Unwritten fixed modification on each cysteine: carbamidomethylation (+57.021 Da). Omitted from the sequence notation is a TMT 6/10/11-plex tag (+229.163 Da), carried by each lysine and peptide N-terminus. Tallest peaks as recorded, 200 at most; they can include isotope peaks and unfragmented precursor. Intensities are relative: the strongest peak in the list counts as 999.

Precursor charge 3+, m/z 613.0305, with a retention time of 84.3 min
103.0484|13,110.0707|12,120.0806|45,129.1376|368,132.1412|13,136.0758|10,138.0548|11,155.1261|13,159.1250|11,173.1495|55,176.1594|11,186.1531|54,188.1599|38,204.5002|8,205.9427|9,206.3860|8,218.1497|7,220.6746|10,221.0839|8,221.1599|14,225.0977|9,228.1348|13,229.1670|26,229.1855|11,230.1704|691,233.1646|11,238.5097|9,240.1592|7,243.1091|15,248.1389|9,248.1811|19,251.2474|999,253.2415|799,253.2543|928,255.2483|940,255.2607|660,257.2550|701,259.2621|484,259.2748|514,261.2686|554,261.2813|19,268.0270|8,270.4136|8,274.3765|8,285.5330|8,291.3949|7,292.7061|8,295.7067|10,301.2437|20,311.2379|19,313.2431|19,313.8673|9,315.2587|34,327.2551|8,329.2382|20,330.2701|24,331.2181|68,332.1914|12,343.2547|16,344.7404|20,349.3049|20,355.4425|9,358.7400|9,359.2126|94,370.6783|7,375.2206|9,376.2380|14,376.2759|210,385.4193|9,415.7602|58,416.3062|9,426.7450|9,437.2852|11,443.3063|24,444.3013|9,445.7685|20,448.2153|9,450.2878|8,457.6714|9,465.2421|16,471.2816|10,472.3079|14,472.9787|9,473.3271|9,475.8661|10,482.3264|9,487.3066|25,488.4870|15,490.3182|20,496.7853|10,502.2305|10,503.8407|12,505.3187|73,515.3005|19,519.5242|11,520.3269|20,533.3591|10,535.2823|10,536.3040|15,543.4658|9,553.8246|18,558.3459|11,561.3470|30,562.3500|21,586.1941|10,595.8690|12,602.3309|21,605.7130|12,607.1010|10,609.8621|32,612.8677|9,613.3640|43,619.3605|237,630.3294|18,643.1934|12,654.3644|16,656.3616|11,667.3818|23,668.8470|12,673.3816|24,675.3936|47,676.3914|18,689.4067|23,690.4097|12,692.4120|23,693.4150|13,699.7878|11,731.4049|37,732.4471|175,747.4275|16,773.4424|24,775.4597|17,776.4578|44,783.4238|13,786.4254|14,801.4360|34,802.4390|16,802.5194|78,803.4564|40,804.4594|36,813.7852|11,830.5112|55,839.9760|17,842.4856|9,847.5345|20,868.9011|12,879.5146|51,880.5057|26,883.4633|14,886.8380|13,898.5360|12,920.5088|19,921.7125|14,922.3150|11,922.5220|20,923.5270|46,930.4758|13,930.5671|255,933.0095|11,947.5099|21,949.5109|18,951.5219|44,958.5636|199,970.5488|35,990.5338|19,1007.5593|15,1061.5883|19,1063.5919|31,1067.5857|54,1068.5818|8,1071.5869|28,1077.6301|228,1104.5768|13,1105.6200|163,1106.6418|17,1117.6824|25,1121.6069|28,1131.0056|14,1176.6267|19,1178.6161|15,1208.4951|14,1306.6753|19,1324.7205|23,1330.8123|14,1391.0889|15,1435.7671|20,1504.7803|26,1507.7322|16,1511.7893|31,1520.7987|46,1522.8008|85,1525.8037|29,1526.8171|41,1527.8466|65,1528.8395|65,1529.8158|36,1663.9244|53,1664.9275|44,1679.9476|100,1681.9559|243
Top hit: EKNQFLNEK - 0.90
Modified residues: only the fixed ones
Mass error: -0.9 ppm
Species: Mytilus galloprovincialis
Order not shown by the fragments: none
Fragment assignments:
- y(1) +K, 376.2759
- y(2) +E, 505.3187
- y(3) +N, 619.3605
- y(4) +L, 732.4471
- y(5) +F, 879.5146
- y(6) +Q, 1007.5593
- y(7) +N, 1121.6069
- b(1) +E, 359.2126
- b(2) 2+ +K, 358.7400
- b(3) +N, 830.5112
- b(3) 2+, 415.7602
- b(4) +Q, 958.5636
- b(6) 2+ +FL, 609.8621
- b(8) 2+ +NE, 731.4049
- y(2)-H2O, 487.3066
- y(3)-NH3, 602.3309
- y(6)-NH3, 990.5338
- y(7)-NH3, 1104.5768
- b(4)-NH3 2+, 471.2816
- a(1), 331.2181
- a(3), 802.5194
- imm(F), 120.0806
- tag ion, 230.1704
- tag reporter, 129.1376

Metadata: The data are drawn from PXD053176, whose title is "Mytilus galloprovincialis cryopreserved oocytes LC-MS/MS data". Origin (species): Mytilus galloprovincialis. Sample conditions: material: oocytes; multiplexed conditions: seawater control, DMSO 1.5 M, ethylene glycol 1.5 M, each cryoprotectant with flash freezing or monitored slow freezing; fraction: 5. Protease: trypsin. Measured on LTQ Orbitrap Elite.